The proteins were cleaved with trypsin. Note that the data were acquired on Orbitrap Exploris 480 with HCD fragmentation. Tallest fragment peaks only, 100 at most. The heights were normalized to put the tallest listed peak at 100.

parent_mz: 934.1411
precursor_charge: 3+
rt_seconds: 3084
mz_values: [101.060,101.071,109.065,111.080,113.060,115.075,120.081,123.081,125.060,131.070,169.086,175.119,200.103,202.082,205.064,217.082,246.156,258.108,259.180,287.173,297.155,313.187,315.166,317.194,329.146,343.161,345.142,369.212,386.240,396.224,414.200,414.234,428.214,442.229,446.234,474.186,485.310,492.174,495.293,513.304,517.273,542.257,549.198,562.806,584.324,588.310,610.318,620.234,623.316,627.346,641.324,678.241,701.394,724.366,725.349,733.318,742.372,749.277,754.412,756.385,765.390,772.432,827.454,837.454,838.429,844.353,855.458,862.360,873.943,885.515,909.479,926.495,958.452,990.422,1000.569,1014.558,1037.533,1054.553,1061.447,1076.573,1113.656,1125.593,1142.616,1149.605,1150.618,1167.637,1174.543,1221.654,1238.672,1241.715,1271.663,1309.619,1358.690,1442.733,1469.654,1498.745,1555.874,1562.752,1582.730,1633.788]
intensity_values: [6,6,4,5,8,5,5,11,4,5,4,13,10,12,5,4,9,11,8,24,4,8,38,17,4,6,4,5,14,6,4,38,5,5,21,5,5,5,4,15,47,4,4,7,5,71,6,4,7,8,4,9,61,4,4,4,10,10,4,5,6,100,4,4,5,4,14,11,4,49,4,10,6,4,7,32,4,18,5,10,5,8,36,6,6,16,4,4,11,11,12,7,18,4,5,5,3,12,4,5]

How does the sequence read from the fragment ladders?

Precursor record: m/z 934.1411 | charge 3+ | neutral mass 2799.401 Da.

In the y series, reading runs from the C-terminus and begins at water plus a proton (19.018):
y1 175.119: +156.101 = R
y2 246.156: +71.037 = A
y3 317.194: +71.038 = A
y4 446.234: +129.040 = E
y5 517.273: +71.039 = A
y6 588.310: +71.037 = A
y7 701.394: +113.084 = L/I
y8 772.432: +71.038 = A
y9 885.515: +113.083 = L/I
y10 1014.558: +129.043 = E
y11 1142.616: +128.058 = Q
y12 1271.663: +129.047 = E
y13 1358.690: +87.027 = S
y15 1562.752: +204.062 = a gap, perhaps G + M(+15.99)
y16 1633.788: +71.036 = A
Step from the final y ion to the whole peptide (MH+): 1166.62 = unidentified residues

From a start of one proton (1.007), the b ions read from the N-terminal end:
b? 202.082: +201.075 = a gap, perhaps N + S
b? 315.166: +113.084 = L/I
b? 414.234: +99.068 = V
b? 513.304: +99.070 = V
b? 627.346: +114.042 = N
b? 742.372: +115.026 = D
b? 855.458: +113.086 = L/I
b? 926.495: +71.037 = A
b? 1054.553: +128.058 = Q
b? 1167.637: +113.084 = L/I
b? 1238.672: +71.035 = A
b? 1442.733: +204.061 = a gap, perhaps G + M(+15.99)

Putting the steps together: <gap 201.075>LVVNDLAQLA<gap 204.061>SEQELALAAEAAR. This is not a full sequence. Each L may be isoleucine.

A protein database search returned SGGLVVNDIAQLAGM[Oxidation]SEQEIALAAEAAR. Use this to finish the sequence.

SGG accounts for the 201.075 gap (calc. 201.075).
GM[Oxidation] accounts for the 204.061 gap (calc. 204.057).
The peptide's calculated mass is 2799.407 Da.

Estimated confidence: 0.99
Annotated peaks: imm(Q) = 101.071; y1 = 175.119; internal AQ = 200.103; b3 = 202.082; internal GM[Oxidation] = 205.064; internal SE = 217.082; y2 = 246.156; internal EQ = 258.108; a4 = 287.173; b4-H2O = 297.155; internal VVN = 313.187; b4 = 315.166; y3 = 317.194; internal VND = 329.146; internal NDI = 343.161; internal SEQ = 345.142; a5 = 386.240; b5-H2O = 396.224; internal NDIA = 414.200; b5 = 414.234; internal VVND = 428.214; internal VNDI = 442.229; y4 = 446.234; internal SEQE = 474.186; a6 = 485.310; internal M[Oxidation]SEQ = 492.174; b6-H2O = 495.293; b6 = 513.304; y5 = 517.273; y11-H2O++ = 562.806; y6 = 588.310; b7-NH3 = 610.318; b7 = 627.346; y7 = 701.394; b8-H2O = 724.366; b8-NH3 = 725.349; b8 = 742.372; y8 = 772.432; b9-H2O = 837.454; b9-NH3 = 838.429; b9 = 855.458; y17++ = 873.943; y9 = 885.515; b10 = 926.495; y10 = 1014.558; b11-NH3 = 1037.533; b11 = 1054.553; y11-NH3 = 1125.593; y11 = 1142.616; b12-NH3 = 1150.618; b12 = 1167.637; b13-NH3 = 1221.654; b13 = 1238.672; y12 = 1271.663; y13 = 1358.690; b15 = 1442.733; y15-CH4SO = 1498.745; y15 = 1562.752; y16 = 1633.788